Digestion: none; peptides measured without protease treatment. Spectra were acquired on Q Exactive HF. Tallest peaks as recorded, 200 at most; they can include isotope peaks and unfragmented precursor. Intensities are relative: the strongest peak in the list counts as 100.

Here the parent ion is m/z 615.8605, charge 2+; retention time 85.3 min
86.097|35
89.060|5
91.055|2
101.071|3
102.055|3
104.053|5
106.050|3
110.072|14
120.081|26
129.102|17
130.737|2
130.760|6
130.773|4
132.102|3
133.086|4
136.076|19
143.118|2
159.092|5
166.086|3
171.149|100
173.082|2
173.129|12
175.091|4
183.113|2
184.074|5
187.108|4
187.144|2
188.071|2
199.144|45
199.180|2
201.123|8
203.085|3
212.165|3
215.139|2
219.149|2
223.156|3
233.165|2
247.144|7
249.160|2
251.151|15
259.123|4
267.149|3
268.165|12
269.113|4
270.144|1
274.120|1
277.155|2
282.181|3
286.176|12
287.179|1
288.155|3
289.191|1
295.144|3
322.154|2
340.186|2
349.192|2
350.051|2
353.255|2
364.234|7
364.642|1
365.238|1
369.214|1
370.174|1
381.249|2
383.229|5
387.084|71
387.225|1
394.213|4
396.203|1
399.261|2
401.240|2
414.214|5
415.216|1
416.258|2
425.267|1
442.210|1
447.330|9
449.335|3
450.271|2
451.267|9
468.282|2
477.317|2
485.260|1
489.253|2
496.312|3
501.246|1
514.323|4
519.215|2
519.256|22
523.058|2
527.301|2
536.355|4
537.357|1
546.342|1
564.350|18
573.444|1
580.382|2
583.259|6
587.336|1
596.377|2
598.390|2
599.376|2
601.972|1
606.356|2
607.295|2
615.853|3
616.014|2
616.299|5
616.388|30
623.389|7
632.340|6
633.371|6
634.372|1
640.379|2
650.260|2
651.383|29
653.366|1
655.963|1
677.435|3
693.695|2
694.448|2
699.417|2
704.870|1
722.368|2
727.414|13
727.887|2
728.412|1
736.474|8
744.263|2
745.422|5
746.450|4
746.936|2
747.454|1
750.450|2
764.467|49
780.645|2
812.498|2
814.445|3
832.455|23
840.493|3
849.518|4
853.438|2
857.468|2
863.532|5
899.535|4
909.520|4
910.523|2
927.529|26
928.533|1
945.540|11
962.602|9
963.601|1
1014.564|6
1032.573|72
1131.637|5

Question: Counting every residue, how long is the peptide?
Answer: The peptide has 11 residues.

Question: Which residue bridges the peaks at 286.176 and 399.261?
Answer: The two peaks differ by 113.085; this matches leucine or isoleucine (L/I), residue mass 113.084.

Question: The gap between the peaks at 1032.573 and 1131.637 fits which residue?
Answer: They sit 99.064 apart, and that matches valine (V) (residue mass 99.068).

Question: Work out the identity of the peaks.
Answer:
- y1 +S, 106.050
- y2 +Y, 269.113
- y4 +HL, 519.256
- y5 +L, 632.340
- y6 +L, 745.422
- y7 +S, 832.455
- y8 +L, 945.540
- y9 +S, 1032.573
- y10 +V, 1131.637
- b2 +VV, 199.144
- b3 +S, 286.176
- b4 +L, 399.261
- b6 +SL, 599.376
- b8 +LH, 849.518
- b8^2, 425.267
- b9 +L, 962.602
- y4-H2O, 501.246
- y6-H2O, 727.414
- y7-H2O, 814.445
- y8-H2O, 927.529
- y9-H2O, 1014.564
- b3-H2O, 268.165
- b4-H2O, 381.249
- b5-H2O, 468.282
- b7-H2O, 694.448
- b8-H2O^2, 416.258
- a2, 171.149
- internal-SL-CO, 173.129
- internal-SL-H2O, 183.113
- internal-VS, 187.108
- internal-SL, 201.123
- internal-LH-CO, 223.156
- internal-LY-CO, 249.160
- internal-LH, 251.151
- internal-SLS-H2O, 270.144
- internal-LY, 277.155
- internal-SLS, 288.155
- internal-LLH, 364.234
- internal-VSLS, 387.225
- internal-SLSL, 401.240
- internal-HLY, 414.214
- internal-SLLH, 451.267
- internal-LLHL, 477.317
- internal-LHLY, 527.301
- imm. L/I, 86.097
- imm. H, 110.072
- imm. Y, 136.076
- b3 13C, 287.179
- internal-LLH 13C, 365.238
- internal-HLY 13C, 415.216
- y6-H2O 13C, 728.412
- y8-H2O 13C, 928.533
- b9 13C, 963.601

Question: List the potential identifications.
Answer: VVSLSLLHLYS (confident, 99%)

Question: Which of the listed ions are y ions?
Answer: y1, y2, y4, y5, y6, y7, y8, y9 and y10.